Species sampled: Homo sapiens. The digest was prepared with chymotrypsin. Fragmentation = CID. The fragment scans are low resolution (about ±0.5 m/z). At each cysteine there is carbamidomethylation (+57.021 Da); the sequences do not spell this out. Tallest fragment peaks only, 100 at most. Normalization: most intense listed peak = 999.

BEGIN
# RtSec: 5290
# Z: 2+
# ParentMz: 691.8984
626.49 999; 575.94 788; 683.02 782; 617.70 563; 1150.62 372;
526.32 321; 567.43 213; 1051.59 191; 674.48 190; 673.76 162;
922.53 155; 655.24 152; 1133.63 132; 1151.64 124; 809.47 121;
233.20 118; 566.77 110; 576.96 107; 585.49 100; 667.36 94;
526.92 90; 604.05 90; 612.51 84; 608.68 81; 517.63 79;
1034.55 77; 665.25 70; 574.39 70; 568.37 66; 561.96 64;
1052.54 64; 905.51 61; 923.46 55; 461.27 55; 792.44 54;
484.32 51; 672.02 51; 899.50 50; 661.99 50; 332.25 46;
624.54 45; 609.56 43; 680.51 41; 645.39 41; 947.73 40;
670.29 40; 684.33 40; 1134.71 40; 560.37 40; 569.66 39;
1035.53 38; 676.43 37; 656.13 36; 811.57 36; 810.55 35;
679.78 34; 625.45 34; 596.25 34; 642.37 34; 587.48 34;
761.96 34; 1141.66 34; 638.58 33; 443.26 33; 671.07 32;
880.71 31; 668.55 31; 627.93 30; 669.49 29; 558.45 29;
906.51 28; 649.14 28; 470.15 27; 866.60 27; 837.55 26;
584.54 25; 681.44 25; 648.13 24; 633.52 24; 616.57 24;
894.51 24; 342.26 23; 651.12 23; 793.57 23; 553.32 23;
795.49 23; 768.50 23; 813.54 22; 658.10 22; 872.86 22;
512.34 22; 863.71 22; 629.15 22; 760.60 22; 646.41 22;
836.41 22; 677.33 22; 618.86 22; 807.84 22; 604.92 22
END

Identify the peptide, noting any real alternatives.
QLNKPEVLEVTL - almost certain, 99%

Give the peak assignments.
{"b11++": 626.49, "b10++": 575.94, "p-H2O++": 683.02, "b10": 1150.62, "b9++": 526.32, "b9": 1051.59, "b8": 922.53, "b10-NH3": 1133.63, "b10 M+1": 1151.64, "b7": 809.47, "y2": 233.20, "b9-NH3": 1034.55, "y5": 574.39, "b9 M+1": 1052.54, "b8-NH3": 905.51, "b8 M+1": 923.46, "y4": 461.27, "b7-NH3": 792.44, "b4": 484.32, "y8": 899.50, "y3": 332.25, "b10-NH3 M+1": 1134.71, "b9-NH3 M+1": 1035.53, "b7 M+1": 810.55, "y10": 1141.66, "y4-H2O": 443.26, "b8-NH3 M+1": 906.51, "b7-NH3 M+1": 793.57, "a5": 553.32}

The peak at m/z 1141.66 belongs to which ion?
The peak at m/z 1141.66 belongs to y10, i.e. the last 10 residues (NKPEVLEVTL), charge 1+.